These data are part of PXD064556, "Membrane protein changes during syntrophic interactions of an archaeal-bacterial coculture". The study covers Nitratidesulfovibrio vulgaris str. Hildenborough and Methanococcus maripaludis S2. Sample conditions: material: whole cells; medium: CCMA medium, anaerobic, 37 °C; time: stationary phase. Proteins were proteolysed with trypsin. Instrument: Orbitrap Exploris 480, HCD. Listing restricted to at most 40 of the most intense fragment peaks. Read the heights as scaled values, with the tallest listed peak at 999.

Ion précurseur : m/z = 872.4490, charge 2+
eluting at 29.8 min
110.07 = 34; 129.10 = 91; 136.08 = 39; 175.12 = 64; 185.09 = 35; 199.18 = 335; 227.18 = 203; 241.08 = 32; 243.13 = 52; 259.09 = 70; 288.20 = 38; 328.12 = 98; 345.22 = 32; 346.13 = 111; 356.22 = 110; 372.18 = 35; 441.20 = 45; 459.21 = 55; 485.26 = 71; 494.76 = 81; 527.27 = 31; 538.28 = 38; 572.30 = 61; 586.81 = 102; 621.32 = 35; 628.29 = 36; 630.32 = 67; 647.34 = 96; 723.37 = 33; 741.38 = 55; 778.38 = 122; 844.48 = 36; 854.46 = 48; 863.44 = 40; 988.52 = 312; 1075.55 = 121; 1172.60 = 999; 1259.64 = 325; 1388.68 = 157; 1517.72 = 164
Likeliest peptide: LIEESPSPIMTEELR (prob. 99%)
Modifications: none
Explained intensity: 89%
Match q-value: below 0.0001
Protein match: Pyruvate carboxylase subunit A (pycA, Q6M0D0)
Observed mass: 1742.883 Da
Identified fragments:
175.12,y1
288.20,y2
647.34,y5
778.38,y6
988.52,y8
494.76,y8^2+
1075.55,y9
538.28,y9^2+
1172.60,y10
586.81,y10^2+
1259.64,y11
630.32,y11^2+
1388.68,y12
1517.72,y13
227.18,b2
356.22,b3
485.26,b4
572.30,b5
621.32,y11-18^2+
199.18,a2
863.44,precursor-18^2+
185.09,int SP
241.08,int EE-18
243.13,int IE
259.09,int EE
328.12,int EES-18
346.13,int EES
372.18,int IEE
459.21,int IEES